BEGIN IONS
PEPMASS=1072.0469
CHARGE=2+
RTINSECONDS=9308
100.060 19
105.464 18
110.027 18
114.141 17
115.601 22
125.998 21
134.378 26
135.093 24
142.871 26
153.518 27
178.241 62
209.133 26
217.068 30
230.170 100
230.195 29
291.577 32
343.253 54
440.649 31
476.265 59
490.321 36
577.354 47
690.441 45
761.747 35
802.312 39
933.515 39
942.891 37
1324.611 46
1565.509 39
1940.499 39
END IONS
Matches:
#1 [TMT6plex]-LFSIENWGGATFDVAMR 90%
Calculated mass: 2142.0771 Da; Intensity explained: 41%; Backbone bonds with an ion: 7 of 16; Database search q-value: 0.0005; Organism: Felis catus; Precursor neutral mass: 2142.079 Da; Order not shown by the fragments: W7-D13, V14-R17
Assignments:
- 230.170: whole tag
- 476.265: y4
- 343.253: b1
- 577.354: b3
- 1324.611: y12
- 690.441: b4
- 933.515: b6
- 490.321: b2

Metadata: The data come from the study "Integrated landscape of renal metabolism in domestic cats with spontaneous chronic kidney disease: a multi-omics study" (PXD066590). Derived from Felis catus. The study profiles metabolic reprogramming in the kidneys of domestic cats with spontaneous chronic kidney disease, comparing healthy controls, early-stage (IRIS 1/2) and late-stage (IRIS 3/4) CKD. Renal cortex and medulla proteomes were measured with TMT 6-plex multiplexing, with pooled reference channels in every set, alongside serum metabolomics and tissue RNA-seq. Experimental condition: material: kidney medulla. The protein sample was treated with trypsin for digestion. For these measurements the instrument was Orbitrap Fusion Lumos.